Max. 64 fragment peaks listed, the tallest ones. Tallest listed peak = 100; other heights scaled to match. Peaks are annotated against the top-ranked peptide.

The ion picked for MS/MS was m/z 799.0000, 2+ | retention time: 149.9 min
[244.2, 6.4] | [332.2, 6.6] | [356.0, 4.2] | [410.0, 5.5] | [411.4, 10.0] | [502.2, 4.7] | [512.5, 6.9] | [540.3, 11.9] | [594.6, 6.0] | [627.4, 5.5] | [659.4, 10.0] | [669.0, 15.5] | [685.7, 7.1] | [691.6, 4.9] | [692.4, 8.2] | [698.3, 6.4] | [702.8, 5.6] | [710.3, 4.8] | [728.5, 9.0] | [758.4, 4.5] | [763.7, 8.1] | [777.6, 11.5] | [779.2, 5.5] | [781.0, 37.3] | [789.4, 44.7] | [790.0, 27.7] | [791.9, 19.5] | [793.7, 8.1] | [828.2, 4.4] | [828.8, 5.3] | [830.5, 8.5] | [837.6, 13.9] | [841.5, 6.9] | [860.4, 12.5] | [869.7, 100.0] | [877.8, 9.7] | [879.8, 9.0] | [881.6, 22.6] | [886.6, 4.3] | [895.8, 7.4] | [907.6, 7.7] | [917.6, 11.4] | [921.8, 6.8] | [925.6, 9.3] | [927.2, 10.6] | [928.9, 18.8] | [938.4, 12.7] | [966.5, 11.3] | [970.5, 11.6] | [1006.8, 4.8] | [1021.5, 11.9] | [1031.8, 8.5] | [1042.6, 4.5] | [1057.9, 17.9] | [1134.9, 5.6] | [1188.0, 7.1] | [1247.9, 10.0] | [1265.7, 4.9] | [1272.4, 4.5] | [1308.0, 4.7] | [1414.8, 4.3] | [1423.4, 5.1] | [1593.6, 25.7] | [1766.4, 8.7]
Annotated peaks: 332.2: y3; 659.4: y6; 869.7: y8; 970.5: y9; 1057.9: y10; 411.4: b4; 540.3: b5; 627.4: b6; 728.5: b7; 938.4: b9; 1265.7: b12; 244.2: y2-NH3; 710.3: b7-H2O; 1021.5: b10-H2O; 1247.9: b12-H2O; 790.0: p-H2O 2+
Ranked matches:
1. LLALESTPLTLIANK 99%
Modifications: none; Chemical formula: C73H129N17O22; Error: +22.3 ppm; Share of listed intensity explained: 35%; Backbone bonds with an ion: 6 of 14; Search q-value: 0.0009; Organism: Desulfonema magnum; Observed mass: 1595.985 Da; Order not shown by the fragments: L1-L4, P8-L9, T10-I12, A13-K15

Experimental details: Sample organism: Desulfonema magnum str. Montpellier. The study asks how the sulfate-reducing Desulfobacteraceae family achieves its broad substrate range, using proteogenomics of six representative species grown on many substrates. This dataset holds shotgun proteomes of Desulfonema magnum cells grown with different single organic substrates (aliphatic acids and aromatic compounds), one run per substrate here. Experimental condition: material: cells; medium: 4-hydroxybenzoate; extract: whole-cell lysate, in-solution tryptic digest (shotgun). The digest was prepared with trypsin. These spectra were measured on Bruker Daltonics amaZon series. Expect fragment mass errors of up to 0.5 m/z.